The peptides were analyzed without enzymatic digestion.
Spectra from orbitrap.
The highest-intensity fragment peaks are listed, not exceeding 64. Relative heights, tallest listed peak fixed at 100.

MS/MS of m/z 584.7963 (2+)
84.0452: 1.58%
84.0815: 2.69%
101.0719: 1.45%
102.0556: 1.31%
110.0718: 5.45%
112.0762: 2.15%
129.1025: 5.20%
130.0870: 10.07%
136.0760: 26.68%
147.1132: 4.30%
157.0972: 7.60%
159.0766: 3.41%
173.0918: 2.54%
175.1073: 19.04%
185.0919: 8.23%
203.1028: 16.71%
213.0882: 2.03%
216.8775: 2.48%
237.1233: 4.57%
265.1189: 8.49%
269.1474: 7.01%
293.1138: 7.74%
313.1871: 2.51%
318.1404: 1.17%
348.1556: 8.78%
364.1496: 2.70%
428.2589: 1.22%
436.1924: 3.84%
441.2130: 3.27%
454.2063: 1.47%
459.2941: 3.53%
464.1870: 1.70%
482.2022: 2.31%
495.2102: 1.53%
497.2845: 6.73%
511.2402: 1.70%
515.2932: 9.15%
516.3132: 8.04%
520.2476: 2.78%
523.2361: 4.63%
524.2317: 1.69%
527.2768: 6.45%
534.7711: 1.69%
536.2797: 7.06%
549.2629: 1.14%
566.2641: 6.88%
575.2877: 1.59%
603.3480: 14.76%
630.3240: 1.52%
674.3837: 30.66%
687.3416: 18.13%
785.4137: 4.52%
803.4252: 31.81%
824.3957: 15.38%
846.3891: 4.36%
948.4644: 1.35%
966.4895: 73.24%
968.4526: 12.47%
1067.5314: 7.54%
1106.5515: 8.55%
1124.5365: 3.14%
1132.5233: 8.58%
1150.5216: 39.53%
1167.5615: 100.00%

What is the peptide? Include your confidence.
TTYEASGPSKK (near certain)

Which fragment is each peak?
immonium E-H2O 84.0452
immonium K-NH3 84.0815
immonium E 102.0556
y1-H2O 129.1025
y1-NH3 130.0870
immonium Y 136.0760
y1 147.1132
internal AS 159.0766
a2 175.1073
b2-H2O 185.0919
b2 203.1028
internal TY-CO 237.1233
internal TY 265.1189
internal YE 293.1138
internal PSK 313.1871
b3-H2O 348.1556
internal YEA 364.1496
y4 459.2941
b4 495.2102
y5 516.3132
y6 603.3480
y7 674.3837
y8-H2O 785.4137
y8 803.4252
y9 966.4895
y10 1067.5314

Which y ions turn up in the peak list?
y1, y4, y5, y6, y7, y8, y9 and y10.

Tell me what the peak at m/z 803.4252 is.
It is y8 at m/z 803.4252: the last 8 residues (EASGPSKK), charge 1+.

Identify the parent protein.
Spermatid perinuclear RNA-binding protein (STRBP, Q96SI9), residues 427 to 437.